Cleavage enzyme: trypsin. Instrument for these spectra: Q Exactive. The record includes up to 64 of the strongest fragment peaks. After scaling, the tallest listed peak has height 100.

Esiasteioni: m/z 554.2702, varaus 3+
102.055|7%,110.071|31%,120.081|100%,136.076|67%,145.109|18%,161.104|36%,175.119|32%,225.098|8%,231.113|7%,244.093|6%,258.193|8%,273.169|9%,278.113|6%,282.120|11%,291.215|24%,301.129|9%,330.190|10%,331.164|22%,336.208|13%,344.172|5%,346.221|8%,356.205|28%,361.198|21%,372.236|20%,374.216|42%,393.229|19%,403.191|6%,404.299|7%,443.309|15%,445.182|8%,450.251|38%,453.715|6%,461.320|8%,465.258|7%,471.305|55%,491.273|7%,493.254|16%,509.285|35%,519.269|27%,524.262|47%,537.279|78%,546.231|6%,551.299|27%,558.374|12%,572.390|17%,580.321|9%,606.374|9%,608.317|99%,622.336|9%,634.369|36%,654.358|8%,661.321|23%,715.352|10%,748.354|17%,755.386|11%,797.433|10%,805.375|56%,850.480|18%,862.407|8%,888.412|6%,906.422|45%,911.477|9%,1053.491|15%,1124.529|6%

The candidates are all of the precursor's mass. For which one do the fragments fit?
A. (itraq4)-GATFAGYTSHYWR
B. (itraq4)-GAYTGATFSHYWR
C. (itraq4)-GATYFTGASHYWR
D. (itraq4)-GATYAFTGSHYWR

Option D.

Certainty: 99%
Peaks accounted for: 175.119 = y_1 +R; 361.198 = y_2 +W; 524.262 = y_3 +Y; 661.321 = y_4 +H; 331.164 = y_4++; 748.354 = y_5 +S; 805.375 = y_6 +G; 403.191 = y_6++; 906.422 = y_7 +T; 453.715 = y_7++; 1053.491 = y_8 +F; 1124.529 = y_9 +A; 273.169 = b_2 +(itraq4)-GA; 374.216 = b_3 +T; 537.279 = b_4 +Y; 608.317 = b_5 +A; 755.386 = b_6 +F; 344.172 = y_2-NH3; 888.412 = y_7-H2O; 356.205 = b_3-H2O; 519.269 = b_4-H2O; 346.221 = a_3; 509.285 = a_4; 580.321 = a_5; 225.098 = int SH; 282.120 = int GSH; 301.129 = int HY; 445.182 = int GSHY; 110.071 = imm H; 120.081 = imm F; 136.076 = imm Y; 145.109 = whole tag